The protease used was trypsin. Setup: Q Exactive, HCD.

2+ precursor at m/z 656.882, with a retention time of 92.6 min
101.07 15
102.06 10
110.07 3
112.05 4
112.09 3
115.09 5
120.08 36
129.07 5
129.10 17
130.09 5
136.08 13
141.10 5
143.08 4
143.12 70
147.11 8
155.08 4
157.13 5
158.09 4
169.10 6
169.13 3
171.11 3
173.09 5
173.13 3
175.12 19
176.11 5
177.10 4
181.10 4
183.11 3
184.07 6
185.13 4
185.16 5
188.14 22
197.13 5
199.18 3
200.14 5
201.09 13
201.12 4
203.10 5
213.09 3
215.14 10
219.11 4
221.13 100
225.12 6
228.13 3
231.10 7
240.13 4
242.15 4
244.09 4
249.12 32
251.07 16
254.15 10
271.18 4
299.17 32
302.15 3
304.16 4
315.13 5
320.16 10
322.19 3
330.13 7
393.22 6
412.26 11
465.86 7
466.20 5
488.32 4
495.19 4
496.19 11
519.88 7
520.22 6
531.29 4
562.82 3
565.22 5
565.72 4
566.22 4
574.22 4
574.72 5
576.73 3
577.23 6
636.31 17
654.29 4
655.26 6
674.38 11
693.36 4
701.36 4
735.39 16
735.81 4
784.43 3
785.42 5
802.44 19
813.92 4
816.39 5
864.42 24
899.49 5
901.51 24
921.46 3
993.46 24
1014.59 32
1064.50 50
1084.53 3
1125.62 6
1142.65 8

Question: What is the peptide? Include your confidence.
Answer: [+57.0215]-LQLVQGELLSR [highly likely, 90%]

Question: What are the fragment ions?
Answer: [(101.07, "imm(Q)"), (102.06, "imm(E)"), (112.09, "imm(R-NH3)"), (143.12, "a1"), (158.09, "y1-NH3"), (171.11, "b1"), (175.12, "y1"), (271.18, "a2"), (299.17, "b2"), (315.13, "int. QGE"), (412.26, "b3"), (488.32, "y4"), (562.82, "y10-H2O^2"), (674.38, "y6"), (784.43, "y7-H2O"), (785.42, "y7-NH3"), (802.44, "y7"), (901.51, "y8"), (1014.59, "y9"), (1125.62, "y10-NH3"), (1142.65, "y10")]

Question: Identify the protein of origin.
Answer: Glycosyl hydrolase family 32 N-terminal domain-containing protein (D9Q98_000488, A0A9D4TYH1), residues 133 to 143.

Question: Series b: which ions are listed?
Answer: b1, b2 and b3.